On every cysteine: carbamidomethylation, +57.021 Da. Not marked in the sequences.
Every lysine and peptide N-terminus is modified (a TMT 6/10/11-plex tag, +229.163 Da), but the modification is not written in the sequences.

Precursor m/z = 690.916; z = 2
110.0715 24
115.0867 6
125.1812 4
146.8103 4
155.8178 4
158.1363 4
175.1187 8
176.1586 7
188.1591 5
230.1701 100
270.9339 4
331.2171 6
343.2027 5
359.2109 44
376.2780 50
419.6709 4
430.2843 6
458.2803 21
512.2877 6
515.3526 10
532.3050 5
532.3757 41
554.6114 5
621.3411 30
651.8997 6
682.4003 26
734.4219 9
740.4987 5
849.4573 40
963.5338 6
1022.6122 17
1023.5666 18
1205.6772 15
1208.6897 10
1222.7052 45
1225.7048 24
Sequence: EVYLDRK (98%)
Formula: C57[13C]8H107N13[15N]2O17; Matched intensity: 64%; Bond coverage: 6 of 6; Neutral mass: 1379.817 Da; Order not shown by the fragments: none
Annotated peaks: whole tag = 230.1701, a1 = 331.2171, b1 = 359.2109, y1 = 376.2780, a2 = 430.2843, b2 = 458.2803, y2-NH3 = 515.3526, y2 = 532.3757, b3 = 621.3411, precursor-NH3 2+ = 682.4003, b4 = 734.4219, b5 = 849.4573, y6 = 1022.6122

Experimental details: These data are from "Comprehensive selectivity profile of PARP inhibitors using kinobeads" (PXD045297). Sample source (organism): Homo sapiens. Sample conditions: material: lysate mix of HEK293, K-562, HepG2 cells and placenta; method: kinobeads pull-down, TMT labelled. Proteins were digested with trypsin.